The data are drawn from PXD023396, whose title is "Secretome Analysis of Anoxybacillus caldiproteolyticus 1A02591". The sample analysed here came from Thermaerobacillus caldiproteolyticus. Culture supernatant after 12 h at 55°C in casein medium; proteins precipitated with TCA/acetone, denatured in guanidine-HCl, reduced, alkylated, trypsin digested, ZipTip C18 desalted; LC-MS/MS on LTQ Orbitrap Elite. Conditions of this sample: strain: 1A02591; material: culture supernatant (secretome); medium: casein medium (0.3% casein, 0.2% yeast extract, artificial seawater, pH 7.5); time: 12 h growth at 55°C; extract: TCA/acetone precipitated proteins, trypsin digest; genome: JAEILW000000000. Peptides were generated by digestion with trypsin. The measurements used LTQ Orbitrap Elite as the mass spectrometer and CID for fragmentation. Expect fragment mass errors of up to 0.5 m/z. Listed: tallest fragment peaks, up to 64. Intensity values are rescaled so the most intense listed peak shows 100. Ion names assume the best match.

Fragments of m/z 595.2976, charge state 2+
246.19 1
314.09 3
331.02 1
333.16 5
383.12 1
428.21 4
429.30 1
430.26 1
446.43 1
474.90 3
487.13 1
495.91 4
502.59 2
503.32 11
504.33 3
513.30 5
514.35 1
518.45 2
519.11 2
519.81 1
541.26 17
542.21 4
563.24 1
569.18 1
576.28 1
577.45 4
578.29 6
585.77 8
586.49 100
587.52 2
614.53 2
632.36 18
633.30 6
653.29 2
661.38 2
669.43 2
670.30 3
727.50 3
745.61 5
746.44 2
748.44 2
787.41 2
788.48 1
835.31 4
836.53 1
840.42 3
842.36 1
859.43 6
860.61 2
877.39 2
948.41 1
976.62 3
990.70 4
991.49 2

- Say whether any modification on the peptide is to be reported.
  Nope.

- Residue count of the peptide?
  It has 11 residues.

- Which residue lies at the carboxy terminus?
  Lysine (K).

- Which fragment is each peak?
  314.09 → b3-NH3
333.16 → y3
495.91 → y9^2
503.32 → y5
504.33 → y5 iso1
541.26 → b5-NH3
542.21 → b5-NH3 iso1
586.49 → precursor-H2O^2
632.36 → y6
633.30 → y6 iso1
670.30 → b6-NH3
745.61 → y7
746.44 → y7 iso1
840.42 → b8-NH3
859.43 → y8
860.61 → y8 iso1
990.70 → y9

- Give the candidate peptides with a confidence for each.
  1. QAMNIEGLGEK | 99%

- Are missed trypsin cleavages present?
  It has none.

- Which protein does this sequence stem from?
  DNA ligase (ligA, A0A7W0C0I8), residues 442 to 452.